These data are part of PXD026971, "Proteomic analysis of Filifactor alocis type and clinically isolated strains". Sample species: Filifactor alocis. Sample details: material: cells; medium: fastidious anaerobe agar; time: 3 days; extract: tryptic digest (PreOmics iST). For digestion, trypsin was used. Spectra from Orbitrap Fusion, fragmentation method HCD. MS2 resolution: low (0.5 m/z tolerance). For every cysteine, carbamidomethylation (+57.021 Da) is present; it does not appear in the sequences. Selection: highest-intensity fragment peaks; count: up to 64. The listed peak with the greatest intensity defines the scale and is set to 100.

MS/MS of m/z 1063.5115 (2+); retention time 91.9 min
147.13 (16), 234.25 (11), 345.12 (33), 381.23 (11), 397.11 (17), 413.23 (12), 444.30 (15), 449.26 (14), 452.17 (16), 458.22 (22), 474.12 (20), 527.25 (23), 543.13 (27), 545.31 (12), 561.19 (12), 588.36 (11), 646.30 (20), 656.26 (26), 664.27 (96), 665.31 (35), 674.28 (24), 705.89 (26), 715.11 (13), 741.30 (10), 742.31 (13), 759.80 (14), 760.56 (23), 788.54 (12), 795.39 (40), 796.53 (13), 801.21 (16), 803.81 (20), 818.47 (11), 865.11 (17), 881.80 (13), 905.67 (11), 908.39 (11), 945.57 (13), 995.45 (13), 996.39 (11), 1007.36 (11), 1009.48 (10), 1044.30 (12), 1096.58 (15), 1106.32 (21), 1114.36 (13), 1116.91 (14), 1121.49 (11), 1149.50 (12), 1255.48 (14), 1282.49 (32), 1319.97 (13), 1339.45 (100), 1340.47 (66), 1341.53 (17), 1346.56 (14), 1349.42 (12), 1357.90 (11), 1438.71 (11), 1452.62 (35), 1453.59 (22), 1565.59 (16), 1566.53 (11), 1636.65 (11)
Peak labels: 147.13 (y1) | 397.11 (y3) | 664.27 (y6) | 795.39 (y7) | 995.45 (y9) | 1096.58 (y10) | 1282.49 (y12) | 1339.45 (y13) | 1452.62 (y14) | 1565.59 (y15) | 1636.65 (y16) | 561.19 (b5) | 674.28 (b6) | 543.13 (b5-H2O) | 656.26 (b6-H2O) | 646.30 (y6-H2O or a6) | 665.31 (y6+i) | 796.53 (y7+i) | 1340.47 (y13+i) | 1453.59 (y14+i) | 1566.53 (y15+i)
Ranked matches:
1. ESLCALIGGETAEMPGLYSK: secure
Modifications: only the fixed ones | Elemental formula: C91H148N22O32S2 | Precursor error: +0.6 ppm | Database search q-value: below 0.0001 | Stretches of unproven order: E1-C4, G9-E10, A12-E13, P15-L17, Y18-S19